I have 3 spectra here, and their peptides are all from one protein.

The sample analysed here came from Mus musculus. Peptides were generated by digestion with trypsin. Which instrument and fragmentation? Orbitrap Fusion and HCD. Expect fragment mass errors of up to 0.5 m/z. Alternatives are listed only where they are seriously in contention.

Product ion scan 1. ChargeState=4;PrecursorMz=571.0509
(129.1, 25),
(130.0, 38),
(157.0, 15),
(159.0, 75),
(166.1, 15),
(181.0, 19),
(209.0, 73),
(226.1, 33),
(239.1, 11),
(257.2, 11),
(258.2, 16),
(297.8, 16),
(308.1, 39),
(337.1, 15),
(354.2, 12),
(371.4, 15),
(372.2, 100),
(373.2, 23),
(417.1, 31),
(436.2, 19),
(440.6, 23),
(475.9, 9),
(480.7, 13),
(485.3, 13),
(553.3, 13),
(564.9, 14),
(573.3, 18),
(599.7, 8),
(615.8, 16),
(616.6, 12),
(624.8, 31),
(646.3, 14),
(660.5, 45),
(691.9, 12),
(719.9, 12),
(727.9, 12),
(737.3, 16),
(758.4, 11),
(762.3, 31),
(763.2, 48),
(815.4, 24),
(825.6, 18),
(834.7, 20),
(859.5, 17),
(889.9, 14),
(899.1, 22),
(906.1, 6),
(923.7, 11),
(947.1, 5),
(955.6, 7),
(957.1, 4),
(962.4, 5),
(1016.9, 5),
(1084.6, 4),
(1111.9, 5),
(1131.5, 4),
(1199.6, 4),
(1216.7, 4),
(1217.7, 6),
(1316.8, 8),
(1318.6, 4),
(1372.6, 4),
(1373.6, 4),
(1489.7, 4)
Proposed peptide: AHVQKEDGRVQAFGWSLPQK
How sure: 99%
Fragment assignments: y3 = 372.2; immonium W = 159.0; b2 = 209.0; b12++ = 660.5; b3 = 308.1; y1-NH3 = 130.0; b11++ = 624.8; b11+++ = 417.1; b14++ = 762.3; y1-H2O = 129.1; y7 = 815.4; y3 M+1 = 373.2; b12+++ = 440.6; b16++ = 899.1; b4 = 436.2; a2 = 181.0; y15+++ or y10-NH3++ = 573.3; y15++ = 859.5; y2-NH3 = 258.2; y13++ = 737.3; b11-H2O++ = 615.8; b16-H2O++ = 889.9; y4 = 485.3; y18+++ = 691.9; y3-H2O = 354.2; y6 = 758.4; y16++ = 923.7; y2-H2O = 257.2; b16+++ = 599.7; b17++ = 955.6; y8 = 962.4

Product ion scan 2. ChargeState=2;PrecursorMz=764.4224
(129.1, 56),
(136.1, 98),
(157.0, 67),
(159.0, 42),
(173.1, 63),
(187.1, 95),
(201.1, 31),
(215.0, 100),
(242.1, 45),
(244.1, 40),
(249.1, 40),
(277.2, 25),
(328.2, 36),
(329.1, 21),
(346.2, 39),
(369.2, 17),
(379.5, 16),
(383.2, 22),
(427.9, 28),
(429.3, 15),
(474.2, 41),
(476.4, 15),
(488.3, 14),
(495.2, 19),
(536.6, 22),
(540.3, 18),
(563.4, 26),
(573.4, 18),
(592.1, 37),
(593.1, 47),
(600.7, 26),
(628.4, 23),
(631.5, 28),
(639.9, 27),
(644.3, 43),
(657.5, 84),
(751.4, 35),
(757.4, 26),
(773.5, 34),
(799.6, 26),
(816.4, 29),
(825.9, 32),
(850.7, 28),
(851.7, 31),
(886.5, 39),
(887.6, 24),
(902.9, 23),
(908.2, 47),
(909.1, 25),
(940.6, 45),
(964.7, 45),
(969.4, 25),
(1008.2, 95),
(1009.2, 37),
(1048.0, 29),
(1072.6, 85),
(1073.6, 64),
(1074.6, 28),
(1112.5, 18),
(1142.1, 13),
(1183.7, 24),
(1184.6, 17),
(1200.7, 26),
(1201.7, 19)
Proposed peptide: DVLQGELEAVKQAK
How sure: 99%
Fragment assignments: b2 = 215.0; a2 = 187.1; y10 = 1072.6; y12++ = 657.5; y10 M+1 = 1073.6; y1-H2O = 129.1; y6 = 644.3; y4 = 474.2; y8 = 886.5; y3 = 346.2; b3 = 328.2; y7 = 773.5; y11++ = 600.7; y11 = 1200.7; y8 M+1 = 887.6; y11-NH3 = 1183.7; y11 M+1 = 1201.7; b5-H2O = 495.2; y5 = 573.4; y11-NH3 M+1 = 1184.6

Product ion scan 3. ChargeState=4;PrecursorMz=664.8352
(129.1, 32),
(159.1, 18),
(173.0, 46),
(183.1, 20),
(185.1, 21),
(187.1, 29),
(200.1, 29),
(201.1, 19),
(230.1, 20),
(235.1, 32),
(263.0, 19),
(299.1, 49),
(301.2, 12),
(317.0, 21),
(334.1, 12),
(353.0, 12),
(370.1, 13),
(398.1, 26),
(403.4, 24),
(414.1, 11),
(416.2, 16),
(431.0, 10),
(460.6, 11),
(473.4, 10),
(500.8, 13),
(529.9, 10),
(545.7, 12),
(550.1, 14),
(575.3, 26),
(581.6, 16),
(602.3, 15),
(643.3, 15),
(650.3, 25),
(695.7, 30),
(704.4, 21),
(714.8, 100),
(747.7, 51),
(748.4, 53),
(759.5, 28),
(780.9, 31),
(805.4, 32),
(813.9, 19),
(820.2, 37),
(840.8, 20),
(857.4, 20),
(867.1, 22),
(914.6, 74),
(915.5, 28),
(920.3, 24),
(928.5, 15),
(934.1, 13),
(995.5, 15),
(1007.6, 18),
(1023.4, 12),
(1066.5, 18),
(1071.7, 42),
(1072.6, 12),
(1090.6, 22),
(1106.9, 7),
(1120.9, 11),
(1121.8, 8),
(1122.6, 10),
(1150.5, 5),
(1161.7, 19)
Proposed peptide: DGGSVVGASVFYKDIAGLDTEGSKQR
How sure: 99%
Fragment assignments: y20+++ = 714.8; y16++ = 914.6; b15++ = 748.4; b4-H2O = 299.1; b2 = 173.0; y20++ = 1071.7; y7 = 805.4; y22+++ = 780.9; y13++ or y19+++ = 695.7; y14++ = 759.5; y5 = 575.3; b5-H2O = 398.1; y7++ = 403.4; y8 = 920.3; y10 = 1090.6; y6 = 704.4; b4 = 317.0; y15++ = 840.8; b3 = 230.1; y11 = 1161.7; y18++ = 1007.6; b5 = 416.2; b8 = 643.3; y21++ = 1120.9

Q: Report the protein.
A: C-Jun-amino-terminal kinase-interacting protein 4 (Spag9, Q58A65).

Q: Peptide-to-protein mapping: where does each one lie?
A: DVLQGELEAVKQAK (446-459), AHVQKEDGRVQAFGWSLPQK (634-653), DGGSVVGASVFYKDIAGLDTEGSKQR (702-727).

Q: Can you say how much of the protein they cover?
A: 60 of 1321 residues; coverage 5%.